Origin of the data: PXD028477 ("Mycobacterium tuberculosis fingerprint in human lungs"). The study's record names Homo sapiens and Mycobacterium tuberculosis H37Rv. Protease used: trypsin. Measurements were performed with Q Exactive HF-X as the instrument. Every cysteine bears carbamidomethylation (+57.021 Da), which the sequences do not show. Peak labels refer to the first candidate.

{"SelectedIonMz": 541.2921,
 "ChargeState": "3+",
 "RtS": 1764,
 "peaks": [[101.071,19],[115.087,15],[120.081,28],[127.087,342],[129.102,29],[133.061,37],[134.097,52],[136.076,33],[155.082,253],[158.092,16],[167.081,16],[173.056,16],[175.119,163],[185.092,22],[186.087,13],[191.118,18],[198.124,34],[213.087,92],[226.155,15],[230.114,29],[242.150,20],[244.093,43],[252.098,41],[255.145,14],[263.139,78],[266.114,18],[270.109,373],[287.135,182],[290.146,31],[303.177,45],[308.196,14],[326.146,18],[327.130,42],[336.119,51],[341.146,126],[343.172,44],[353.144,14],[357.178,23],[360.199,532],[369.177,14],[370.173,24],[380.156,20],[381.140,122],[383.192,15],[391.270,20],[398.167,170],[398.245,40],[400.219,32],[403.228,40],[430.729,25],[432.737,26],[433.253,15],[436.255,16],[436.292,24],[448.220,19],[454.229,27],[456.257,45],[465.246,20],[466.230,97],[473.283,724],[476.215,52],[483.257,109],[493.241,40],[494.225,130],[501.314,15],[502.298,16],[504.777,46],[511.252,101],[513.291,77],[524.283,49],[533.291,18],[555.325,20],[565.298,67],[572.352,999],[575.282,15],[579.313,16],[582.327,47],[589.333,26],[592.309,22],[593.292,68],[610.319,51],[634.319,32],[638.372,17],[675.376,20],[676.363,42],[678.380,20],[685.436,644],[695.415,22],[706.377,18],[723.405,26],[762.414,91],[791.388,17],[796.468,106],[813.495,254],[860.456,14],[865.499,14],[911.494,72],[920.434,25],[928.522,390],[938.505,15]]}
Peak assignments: 158.092 [y1-NH3+], 175.119 [y1+], 226.155 [b2+], 290.146 [y2+], 403.228 [y3+], 430.729 [y8++], 436.292 [b4+], 502.298 [y4+], 572.352 [b6-H2O+], 589.333 [y5+], 610.319 [b13++], 676.363 [y6+], 762.414 [b8+]
ID: KPPLPGGDPSSSVLN(+0.98)R
P(correct): 99%
Chemical formula: C70H116N20O24; Calculated mass: 1620.8471 Da; Explained intensity: 19%; Cleavages seen: 9 of 15; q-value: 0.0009; Protein: Putative secreted protein Rv0236A (Rv0236A, P9WLB1); Species: Mycobacterium tuberculosis